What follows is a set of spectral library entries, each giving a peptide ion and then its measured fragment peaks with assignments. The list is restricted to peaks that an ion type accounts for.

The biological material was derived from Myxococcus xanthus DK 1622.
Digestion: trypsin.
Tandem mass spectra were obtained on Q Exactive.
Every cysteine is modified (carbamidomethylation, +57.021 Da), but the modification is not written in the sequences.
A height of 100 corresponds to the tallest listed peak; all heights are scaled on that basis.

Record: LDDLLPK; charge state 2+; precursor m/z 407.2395
70.0660(18%) [imm P]
84.0815(5%) [imm K-NH3]
86.0971(100%) [imm L/I]
101.1078(1%) [imm K]
129.1024(6%) [y1-H2O]
130.0864(3%) [y1-NH3]
147.1128(7%) [y1]
201.1232(8%) [a2]
211.1440(1%) [internal LP]
226.1548(6%) [y2-H2O]
229.1183(7%) [b2]
244.1655(43%) [y2]
316.1487(1%) [a3]
344.1451(11%) [b3]
357.2488(3%) [y3]
457.2289(2%) [b4]
470.3331(2%) [y4]
585.3610(4%) [y5]
700.3876(9%) [y6]
Match confidence: 0.99

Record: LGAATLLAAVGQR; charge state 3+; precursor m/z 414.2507
86.0972(100%) [imm L/I]
115.0872(9%) [internal AA-CO]
143.0815(4%) [internal AA]
143.1180(12%) [a2]
157.1340(2%) [internal LA-CO]
158.0923(3%) [y1-NH3]
171.1129(11%) [b2]
175.1192(19%) [y1]
185.1286(3%) [internal LA]
186.0873(7%) [internal GQ]
242.1493(6%) [b3]
313.1863(5%) [b4]
343.1715(5%) [y3-NH3]
360.1989(59%) [y3]
396.2258(17%) [b5-H2O]
459.2673(41%) [y4]
499.3262(3%) [a6]
509.3083(18%) [b6-H2O]
527.3188(10%) [b6]
530.3049(42%) [y5]
601.3415(43%) [y6]
622.3942(3%) [b7-H2O]
714.4241(8%) [y7]
Match confidence: 0.99